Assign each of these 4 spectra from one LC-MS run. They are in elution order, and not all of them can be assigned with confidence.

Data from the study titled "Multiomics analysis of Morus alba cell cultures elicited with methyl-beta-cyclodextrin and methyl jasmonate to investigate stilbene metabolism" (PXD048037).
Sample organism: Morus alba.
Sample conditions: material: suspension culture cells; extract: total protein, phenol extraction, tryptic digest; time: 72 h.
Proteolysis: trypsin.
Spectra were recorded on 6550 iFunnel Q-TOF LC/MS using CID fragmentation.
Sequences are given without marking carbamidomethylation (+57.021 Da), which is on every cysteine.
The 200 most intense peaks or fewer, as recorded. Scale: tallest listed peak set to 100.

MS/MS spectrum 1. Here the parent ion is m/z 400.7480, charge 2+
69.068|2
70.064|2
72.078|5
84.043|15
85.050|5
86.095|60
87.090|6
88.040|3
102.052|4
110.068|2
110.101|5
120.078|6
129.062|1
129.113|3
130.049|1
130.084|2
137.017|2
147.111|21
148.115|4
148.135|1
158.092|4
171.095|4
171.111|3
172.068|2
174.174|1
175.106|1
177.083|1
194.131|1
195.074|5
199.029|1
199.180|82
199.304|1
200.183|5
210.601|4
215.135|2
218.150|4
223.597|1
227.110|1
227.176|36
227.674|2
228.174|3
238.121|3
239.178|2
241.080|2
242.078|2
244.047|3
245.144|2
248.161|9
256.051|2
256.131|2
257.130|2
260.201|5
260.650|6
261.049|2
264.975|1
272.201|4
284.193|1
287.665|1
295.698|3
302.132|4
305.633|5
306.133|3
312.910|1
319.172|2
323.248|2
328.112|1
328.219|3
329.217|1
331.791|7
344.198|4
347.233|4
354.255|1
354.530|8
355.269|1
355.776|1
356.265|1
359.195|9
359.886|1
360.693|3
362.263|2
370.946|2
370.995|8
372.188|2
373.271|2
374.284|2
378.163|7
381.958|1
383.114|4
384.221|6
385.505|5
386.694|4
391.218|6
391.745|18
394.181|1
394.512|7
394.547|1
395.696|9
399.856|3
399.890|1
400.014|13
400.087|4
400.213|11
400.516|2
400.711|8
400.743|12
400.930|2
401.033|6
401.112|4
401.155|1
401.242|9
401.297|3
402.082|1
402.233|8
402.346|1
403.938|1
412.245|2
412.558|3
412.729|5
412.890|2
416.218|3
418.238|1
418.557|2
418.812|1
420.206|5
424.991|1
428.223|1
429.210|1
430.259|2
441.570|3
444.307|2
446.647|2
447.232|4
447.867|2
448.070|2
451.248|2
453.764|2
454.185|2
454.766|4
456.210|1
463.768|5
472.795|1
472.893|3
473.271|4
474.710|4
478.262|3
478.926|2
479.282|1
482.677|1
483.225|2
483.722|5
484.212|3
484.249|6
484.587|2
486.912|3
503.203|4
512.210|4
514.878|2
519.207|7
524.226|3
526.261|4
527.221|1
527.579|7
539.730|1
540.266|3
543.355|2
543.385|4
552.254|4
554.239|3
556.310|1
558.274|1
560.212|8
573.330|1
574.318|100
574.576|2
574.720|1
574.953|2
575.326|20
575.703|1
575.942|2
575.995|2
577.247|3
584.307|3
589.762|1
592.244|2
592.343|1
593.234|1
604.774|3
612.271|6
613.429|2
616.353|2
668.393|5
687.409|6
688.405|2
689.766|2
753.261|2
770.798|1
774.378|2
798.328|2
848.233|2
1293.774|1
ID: none found

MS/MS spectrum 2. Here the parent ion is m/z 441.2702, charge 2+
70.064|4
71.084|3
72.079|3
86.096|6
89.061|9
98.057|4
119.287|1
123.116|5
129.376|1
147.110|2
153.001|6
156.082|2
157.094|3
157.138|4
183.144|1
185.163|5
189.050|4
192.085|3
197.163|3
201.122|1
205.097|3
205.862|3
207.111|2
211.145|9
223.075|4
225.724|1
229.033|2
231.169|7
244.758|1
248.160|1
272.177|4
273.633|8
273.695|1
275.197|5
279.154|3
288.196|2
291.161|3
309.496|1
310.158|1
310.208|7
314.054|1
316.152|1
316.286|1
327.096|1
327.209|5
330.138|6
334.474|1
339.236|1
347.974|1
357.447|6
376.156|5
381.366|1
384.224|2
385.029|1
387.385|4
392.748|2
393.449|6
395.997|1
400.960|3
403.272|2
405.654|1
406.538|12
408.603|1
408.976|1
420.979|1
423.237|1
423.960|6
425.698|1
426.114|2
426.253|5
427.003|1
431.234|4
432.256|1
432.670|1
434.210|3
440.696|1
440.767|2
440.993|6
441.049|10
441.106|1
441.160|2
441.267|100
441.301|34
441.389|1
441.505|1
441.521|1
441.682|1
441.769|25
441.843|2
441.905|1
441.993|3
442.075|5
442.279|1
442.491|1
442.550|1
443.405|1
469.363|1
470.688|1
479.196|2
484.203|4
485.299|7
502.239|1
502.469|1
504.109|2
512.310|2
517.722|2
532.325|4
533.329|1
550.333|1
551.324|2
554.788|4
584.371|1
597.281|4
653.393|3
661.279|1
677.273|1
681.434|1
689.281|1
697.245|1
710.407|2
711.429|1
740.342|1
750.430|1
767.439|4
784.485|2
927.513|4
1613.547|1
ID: unknown

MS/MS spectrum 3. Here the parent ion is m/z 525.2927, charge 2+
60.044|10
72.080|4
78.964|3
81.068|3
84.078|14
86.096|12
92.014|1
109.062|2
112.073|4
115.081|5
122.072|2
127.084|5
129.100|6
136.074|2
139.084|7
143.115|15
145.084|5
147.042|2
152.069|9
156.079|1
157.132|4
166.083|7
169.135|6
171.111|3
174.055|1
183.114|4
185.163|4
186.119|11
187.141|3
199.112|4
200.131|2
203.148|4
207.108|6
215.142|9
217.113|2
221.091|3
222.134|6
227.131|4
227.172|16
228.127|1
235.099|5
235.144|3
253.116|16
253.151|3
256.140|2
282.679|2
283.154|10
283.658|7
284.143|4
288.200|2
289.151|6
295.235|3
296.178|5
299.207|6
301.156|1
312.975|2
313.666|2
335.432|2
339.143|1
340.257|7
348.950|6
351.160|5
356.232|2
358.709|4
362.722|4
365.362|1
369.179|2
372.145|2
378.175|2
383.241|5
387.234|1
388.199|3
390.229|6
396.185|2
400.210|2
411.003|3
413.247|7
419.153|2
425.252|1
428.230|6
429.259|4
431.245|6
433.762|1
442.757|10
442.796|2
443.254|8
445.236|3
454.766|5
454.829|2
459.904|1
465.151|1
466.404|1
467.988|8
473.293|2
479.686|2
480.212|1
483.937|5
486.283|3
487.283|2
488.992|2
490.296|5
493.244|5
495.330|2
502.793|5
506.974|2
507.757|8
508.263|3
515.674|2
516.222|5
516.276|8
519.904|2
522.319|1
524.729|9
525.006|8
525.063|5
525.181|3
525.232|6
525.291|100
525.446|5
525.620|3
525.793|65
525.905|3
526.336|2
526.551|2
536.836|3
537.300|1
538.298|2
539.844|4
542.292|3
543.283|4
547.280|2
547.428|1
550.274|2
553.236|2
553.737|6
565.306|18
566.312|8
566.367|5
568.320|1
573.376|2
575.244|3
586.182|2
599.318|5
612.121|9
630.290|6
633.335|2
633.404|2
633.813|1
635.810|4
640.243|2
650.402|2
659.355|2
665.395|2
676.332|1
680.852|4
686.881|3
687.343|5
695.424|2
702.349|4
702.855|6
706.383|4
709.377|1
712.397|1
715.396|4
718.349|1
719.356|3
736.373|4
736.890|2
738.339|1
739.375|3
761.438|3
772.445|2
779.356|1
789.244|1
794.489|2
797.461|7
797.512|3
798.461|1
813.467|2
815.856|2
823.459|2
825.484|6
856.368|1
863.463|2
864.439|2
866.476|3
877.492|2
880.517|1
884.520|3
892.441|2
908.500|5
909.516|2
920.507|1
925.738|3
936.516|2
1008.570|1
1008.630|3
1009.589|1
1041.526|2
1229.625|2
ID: no confident match

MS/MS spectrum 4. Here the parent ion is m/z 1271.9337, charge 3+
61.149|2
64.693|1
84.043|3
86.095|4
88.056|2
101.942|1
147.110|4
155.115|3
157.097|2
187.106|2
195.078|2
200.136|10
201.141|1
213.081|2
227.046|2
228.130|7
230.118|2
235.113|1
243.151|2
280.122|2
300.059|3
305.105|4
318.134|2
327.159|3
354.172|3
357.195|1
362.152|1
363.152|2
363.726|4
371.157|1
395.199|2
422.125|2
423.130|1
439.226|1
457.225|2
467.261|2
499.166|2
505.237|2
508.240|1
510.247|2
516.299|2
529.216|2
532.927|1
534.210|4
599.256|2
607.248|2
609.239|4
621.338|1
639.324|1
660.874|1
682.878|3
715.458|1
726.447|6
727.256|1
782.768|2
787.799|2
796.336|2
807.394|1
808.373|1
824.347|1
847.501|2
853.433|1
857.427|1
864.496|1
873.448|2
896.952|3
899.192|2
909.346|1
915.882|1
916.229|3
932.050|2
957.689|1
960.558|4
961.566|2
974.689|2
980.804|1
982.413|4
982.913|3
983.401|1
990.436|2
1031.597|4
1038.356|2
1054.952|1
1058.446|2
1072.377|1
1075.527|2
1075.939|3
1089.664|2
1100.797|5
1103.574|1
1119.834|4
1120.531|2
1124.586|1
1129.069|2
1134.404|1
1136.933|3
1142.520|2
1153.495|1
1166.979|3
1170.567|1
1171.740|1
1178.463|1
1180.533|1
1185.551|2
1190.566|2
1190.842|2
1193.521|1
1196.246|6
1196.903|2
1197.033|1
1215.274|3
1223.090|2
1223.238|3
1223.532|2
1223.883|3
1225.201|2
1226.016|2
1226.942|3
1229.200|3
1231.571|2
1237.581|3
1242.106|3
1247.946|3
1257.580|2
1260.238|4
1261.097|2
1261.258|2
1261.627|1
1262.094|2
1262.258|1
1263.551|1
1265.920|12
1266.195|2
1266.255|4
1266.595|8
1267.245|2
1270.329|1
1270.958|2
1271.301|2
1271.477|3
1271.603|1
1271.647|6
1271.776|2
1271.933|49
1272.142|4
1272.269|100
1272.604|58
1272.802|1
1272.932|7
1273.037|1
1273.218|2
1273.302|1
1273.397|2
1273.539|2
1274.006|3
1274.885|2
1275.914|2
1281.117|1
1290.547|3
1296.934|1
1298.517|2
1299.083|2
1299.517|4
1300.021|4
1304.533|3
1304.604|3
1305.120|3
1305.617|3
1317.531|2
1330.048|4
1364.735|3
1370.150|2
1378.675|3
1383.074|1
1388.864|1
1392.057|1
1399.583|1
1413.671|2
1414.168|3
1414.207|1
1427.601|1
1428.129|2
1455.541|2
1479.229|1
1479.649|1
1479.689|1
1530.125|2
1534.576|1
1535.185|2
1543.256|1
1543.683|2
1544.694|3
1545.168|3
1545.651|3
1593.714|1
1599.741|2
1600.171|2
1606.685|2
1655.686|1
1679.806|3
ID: unknown